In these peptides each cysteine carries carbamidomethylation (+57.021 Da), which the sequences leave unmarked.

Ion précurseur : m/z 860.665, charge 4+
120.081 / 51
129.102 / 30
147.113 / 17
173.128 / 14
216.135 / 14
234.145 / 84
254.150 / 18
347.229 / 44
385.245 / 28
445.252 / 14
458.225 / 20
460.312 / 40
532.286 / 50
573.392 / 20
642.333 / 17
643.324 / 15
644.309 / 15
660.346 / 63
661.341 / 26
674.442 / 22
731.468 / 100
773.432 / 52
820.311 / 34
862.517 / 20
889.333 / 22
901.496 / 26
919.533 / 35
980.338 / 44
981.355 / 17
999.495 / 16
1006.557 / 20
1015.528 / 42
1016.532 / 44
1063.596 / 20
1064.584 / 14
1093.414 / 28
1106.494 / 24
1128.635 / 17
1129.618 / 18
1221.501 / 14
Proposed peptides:
#1 KEAESCDCLQGFQLTHSLGGGTGSGMGTLLLSK (0.50)
#2 KEAESCDCLQGFQLTHSLGGGTGSGMGTLLISK (0.50)
The sequence fits with Ile and with Leu.
Labelled peaks (first sequence): y1 at 147.11; y2 at 234.15; y3 at 347.23; y4 at 460.31; y5 at 573.39; y6 at 674.44; y7 at 731.47; y8 at 862.52; y9 at 919.53; y10 at 1006.56; y11 at 1063.60; y11++ at 532.29; b4 at 458.23; b7 at 820.31; b8 at 980.34; b9 at 1093.41; b10 at 1221.50; y1-H2O at 129.10; y2-H2O at 216.14; internal GTLL at 385.25; immonium F at 120.08

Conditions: organism=Homo sapiens. The sample: strain: HCA2-hTert; material: primary fibroblasts; genotype: wild type; treatment: heavy SILAC labeling (13C6 Arg, 13C6 Lys); time: 0 days of labeling; medium: SILAC MEM with 15% dialyzed FBS; setting: confluent quiescent culture. Proteolytic enzyme: trypsin. Fragmentation | HCD.